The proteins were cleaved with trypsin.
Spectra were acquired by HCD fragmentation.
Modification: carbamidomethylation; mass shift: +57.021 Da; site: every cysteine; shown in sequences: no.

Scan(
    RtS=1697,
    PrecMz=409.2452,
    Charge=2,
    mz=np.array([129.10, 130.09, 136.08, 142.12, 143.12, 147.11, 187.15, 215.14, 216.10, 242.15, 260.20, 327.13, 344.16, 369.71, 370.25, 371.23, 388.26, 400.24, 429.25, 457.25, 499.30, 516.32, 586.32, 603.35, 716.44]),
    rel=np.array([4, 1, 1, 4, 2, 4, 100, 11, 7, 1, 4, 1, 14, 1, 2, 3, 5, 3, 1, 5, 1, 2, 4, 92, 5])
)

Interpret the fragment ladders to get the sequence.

The precursor has m/z 409.2452 and charge 2+, which gives a neutral mass of 816.476 Da.

y ladder, starting at 19.018 for water plus a proton, read from the C-terminus:
y1 147.11: +128.09 = K
y2 260.20: +113.09 = L/I
y3 388.26: +128.06 = Q
y4 516.32: +128.06 = Q
y5 603.35: +87.03 = S
y6 716.44: +113.09 = L/I
What is left from the last y ion to MH+: 101.04 = T

The match is the peptide TISQQIK. Its calculated mass is 816.471 Da. Caveat: nothing in these steps tells L from I.

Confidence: 0.99
Fragment annotation:
ion	m/z
y1-18	129.10
y1-17	130.09
y1	147.11
a2	187.15
b2	215.14
internal SQ	216.10
internal QI	242.15
y2	260.20
internal SQQ	344.16
y3-18	370.25
y3-17	371.23
y3	388.26
p-18^2	400.24
internal ISQQ	457.25
y4-17	499.30
y4	516.32
y5-17	586.32
y5	603.35
y6	716.44